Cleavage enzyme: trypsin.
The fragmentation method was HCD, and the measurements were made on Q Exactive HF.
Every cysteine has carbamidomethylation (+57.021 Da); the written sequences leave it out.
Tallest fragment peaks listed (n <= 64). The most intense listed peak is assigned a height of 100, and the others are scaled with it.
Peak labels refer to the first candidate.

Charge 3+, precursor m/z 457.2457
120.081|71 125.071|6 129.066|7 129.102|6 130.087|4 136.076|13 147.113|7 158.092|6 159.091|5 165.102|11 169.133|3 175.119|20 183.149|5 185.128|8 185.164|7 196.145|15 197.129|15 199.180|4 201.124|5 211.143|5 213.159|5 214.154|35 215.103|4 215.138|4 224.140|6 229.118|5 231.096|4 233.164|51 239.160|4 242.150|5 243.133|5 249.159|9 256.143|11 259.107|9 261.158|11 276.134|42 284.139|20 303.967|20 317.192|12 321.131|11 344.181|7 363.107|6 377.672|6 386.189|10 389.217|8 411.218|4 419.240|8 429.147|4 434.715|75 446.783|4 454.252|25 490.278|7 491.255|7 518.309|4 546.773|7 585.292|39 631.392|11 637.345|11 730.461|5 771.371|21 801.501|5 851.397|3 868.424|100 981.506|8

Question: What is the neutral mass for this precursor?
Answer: It comes to 1368.715 Da, via (m/z − 1.00728) × 3.

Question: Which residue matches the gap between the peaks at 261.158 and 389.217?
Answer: Delta = 128.059; match: glutamine (Q) (residue mass 128.059).

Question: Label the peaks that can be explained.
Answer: y1 = 175.119, y3 = 317.192, y4 = 454.252, y5 = 585.292, y6 = 771.371, y6^2 = 386.189, y7 = 868.424, y7^2 = 434.715, y8 = 981.506, y8^2 = 491.255, b2 = 261.158, b3 = 389.217, y1-17 = 158.092, y6-17^2 = 377.672, y7-17 = 851.397, y9-17^2 = 546.773, a2 = 233.164, int(IP-28) = 183.149, int(IP) = 211.143, int(QI-28) = 214.154, int(QI) = 242.150, int(PW-28) = 256.143, int(FQ) = 276.134, int(PW) = 284.139, imm. F = 120.081, imm. W = 159.091

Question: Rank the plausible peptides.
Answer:
1. IFQIPWMHAAR - 0.99